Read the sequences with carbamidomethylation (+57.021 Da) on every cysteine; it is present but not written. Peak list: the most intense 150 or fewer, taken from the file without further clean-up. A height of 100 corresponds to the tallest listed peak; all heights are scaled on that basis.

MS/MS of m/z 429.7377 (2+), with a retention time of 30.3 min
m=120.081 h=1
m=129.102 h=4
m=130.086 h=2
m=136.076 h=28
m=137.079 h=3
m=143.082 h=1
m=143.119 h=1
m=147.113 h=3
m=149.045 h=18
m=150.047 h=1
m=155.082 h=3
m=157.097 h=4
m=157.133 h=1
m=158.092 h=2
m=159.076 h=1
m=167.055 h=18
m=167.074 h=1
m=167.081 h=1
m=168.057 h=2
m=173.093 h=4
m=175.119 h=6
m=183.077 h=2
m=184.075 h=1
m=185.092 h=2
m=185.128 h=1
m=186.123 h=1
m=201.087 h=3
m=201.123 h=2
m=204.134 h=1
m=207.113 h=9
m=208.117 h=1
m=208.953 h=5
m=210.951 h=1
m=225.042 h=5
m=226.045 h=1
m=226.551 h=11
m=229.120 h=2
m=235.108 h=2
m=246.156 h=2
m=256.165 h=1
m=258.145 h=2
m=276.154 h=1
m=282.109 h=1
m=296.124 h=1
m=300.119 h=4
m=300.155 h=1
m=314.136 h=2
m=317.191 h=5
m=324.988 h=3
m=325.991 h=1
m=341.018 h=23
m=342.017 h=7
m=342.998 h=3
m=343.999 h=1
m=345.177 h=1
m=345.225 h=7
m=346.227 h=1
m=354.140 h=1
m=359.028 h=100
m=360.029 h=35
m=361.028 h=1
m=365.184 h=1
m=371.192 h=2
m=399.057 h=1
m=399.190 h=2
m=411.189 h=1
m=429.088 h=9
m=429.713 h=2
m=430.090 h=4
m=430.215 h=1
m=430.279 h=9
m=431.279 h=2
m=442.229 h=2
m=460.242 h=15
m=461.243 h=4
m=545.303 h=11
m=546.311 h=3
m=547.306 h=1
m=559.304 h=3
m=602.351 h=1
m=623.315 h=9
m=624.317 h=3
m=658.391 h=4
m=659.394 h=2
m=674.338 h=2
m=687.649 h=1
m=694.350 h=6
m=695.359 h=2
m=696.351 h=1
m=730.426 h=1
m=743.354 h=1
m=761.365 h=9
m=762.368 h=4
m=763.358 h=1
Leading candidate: EALDIAAR (prob. 0.90)
Calculated mass: 857.4607 Da
Mass error: +0.2 ppm
Backbone bonds with an ion: 5 of 7
From protein: alcohol dehydrogenase (FOMPIDRAFT_1023704, S8FQI9)
Position in protein: 316-323
Matched peaks: {"175.119": "y1", "246.156": "y2", "317.191": "y3", "545.303": "y5", "658.391": "y6", "201.087": "b2", "158.092": "y1-NH3", "183.077": "b2-H2O", "411.189": "b4-H2O", "173.093": "a2", "546.311": "y5 M+1", "659.394": "y6 M+1"}

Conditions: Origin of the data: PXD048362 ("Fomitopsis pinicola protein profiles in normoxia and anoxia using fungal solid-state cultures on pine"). The analysed material came from Fomitopsis pinicola. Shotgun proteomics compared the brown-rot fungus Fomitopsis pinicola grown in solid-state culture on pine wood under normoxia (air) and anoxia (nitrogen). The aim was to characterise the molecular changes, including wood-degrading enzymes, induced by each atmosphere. Cleavage enzyme: trypsin. The instrument was Orbitrap Exploris 480.